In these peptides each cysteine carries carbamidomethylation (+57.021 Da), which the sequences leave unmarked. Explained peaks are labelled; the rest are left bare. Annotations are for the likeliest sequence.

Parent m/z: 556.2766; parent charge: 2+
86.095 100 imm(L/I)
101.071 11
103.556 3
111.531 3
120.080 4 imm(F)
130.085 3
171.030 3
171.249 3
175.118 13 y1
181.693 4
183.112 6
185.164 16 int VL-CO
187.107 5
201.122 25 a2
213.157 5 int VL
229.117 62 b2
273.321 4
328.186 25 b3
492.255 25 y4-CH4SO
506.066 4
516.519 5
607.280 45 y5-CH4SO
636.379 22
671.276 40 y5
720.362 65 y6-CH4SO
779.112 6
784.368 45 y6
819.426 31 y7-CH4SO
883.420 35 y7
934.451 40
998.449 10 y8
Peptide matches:
* IDVLDSFM(ox)R (0.99)
Monoisotopic mass: 1110.5379 Da; Bond coverage: 5 of 8; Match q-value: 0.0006; Measured neutral mass: 1110.539 Da

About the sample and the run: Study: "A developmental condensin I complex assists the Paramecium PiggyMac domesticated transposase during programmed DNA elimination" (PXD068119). The biological source of the sample is Paramecium tetraurelia. The study asks how the Paramecium PiggyMac (Pgm) domesticated transposase and its PgmL partners are targeted during programmed DNA elimination. Proximity labelling proteomes of Pgm and PgmL4a revealed condensin I subunits, and immunoprecipitations of a developmental condensin tested its physical links to the cleavage machinery. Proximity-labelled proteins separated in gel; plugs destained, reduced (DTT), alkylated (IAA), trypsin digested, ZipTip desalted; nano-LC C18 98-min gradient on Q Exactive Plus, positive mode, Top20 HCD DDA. Proteolysis was carried out with trypsin.